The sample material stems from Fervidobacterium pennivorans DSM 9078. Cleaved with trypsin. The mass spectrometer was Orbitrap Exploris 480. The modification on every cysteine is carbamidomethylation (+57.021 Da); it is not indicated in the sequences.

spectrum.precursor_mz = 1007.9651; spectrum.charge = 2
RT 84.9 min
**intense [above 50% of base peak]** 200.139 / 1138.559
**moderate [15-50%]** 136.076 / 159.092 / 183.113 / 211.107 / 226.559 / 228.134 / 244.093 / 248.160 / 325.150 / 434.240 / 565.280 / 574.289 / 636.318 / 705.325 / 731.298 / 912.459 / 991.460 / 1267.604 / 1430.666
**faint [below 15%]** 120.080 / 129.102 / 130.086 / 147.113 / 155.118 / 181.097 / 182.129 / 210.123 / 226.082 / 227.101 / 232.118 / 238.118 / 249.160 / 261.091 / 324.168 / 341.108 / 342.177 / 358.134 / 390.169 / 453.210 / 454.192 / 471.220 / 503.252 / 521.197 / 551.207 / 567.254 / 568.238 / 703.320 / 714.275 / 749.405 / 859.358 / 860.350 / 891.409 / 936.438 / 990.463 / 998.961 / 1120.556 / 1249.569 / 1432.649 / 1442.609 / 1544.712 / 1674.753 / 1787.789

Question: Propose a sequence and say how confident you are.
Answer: QVNENYEPEYLAMWTK
P(correct): 99%

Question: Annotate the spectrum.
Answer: 147.11 [y1+]; 248.16 [y2+]; 434.24 [y3+]; 565.28 [y4+]; 636.32 [y5+]; 749.41 [y6+]; 912.46 [y7+]; 1138.56 [y9+]; 1267.60 [y10+]; 1430.67 [y11+]; 1544.71 [y12+]; 1787.79 [y14+]; 228.13 [b2+]; 342.18 [b3+]; 471.22 [b4+]; 129.10 [y1-H2O+]; 130.09 [y1-NH3+]; 1120.56 [y9-H2O+]; 210.12 [b2-H2O+]; 211.11 [b2-NH3+]; 324.17 [b3-H2O+]; 325.15 [b3-NH3+]; 453.21 [b4-H2O+]; 454.19 [b4-NH3+]; 567.25 [b5-H2O+]; 568.24 [b5-NH3+]; 731.30 [b6-NH3+]; 859.36 [b7-H2O+]; 860.35 [b7-NH3+]; 1432.65 [b12-H2O+]; 200.14 [a2+]; 998.96 [parent-H2O++]; 226.08 [int NE-H2O]; 227.10 [int EP]; 244.09 [int NE]; 358.13 [int NEN]; 390.17 [int YEP]; 503.25 [int PEYL]; 521.20 [int NENY]; 574.29 [int PEYLA]; 705.33 [int PEYLAM]; 136.08 [Y immonium]; 159.09 [W immonium]

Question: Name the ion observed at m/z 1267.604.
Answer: It is y10+ at m/z 1267.604: the last 10 residues (EPEYLAMWTK), charge 1+.